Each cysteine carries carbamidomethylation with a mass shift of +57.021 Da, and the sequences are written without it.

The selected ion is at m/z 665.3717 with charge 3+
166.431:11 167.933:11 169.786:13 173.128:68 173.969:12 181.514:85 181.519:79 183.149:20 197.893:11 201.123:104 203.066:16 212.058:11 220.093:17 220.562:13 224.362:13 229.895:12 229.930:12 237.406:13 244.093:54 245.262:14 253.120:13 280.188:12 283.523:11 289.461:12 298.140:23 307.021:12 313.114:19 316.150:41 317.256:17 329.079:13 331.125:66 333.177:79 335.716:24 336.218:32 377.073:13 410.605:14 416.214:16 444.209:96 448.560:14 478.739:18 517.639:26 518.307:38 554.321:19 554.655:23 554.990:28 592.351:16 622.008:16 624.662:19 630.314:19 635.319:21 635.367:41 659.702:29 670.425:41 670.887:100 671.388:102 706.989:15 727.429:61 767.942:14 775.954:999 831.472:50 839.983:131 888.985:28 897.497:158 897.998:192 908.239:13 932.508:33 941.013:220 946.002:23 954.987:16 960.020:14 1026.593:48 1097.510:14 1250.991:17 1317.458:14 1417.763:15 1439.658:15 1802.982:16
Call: ISDQPLASRPTSAPTLALR
Est. probability: 0.99
Mods: none
Elemental formula: C86H148N26O28
Precursor mass error: -1.2 ppm
Backbone bonds with an ion: 9 of 18
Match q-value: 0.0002
Species: Chlamydomonas reinhardtii
Fragment ions: 670.425 y6 | 335.716 y6^2 | 1026.593 y10 | 635.367 y12^2 | 670.887 y13^2 | 727.429 y14^2 | 775.954 y15^2 | 839.983 y16^2 | 897.497 y17^2 | 941.013 y18^2 | 201.123 b2 | 316.150 b3 | 444.209 b4 | 831.472 y16-17^2 | 888.985 y17-17^2 | 932.508 y18-17^2 | 298.140 b3-18 | 173.128 a2 | 416.214 a4 | 659.702 prec-17^3 | 203.066 int. SD | 244.093 int. DQ | 313.114 int. SDQ-18 | 331.125 int. SDQ | 671.388 y13^2 iso1 | 897.998 y17^2 iso1

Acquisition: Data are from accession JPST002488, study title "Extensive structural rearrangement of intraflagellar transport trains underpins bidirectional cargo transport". Sample species: Chlamydomonas reinhardtii. Deciliated cilia cross-linked in situ with 1 mM DSSO, acetone precipitated, reduced, alkylated, digested with trypsin/LysC, C18 desalted, fractionated by Superdex 30 size exclusion chromatography; Orbitrap Eclipse LC-MS with FAIMS at several compensation voltages. Experimental condition: strain: CC-4422 (dhc1b-3, mt+); genotype: dhc1b-3 temperature-sensitive dynein-2 heavy chain mutant; material: cilia; treatment: 34 °C for 10 hours, in situ DSSO cross-linking; medium: Tris-acetate-phosphate (TAP); extract: DSSO cross-linked peptides, size exclusion chromatography fraction; fraction: SEC C4. The protein sample was treated with trypsin for digestion. Acquired on Orbitrap Eclipse.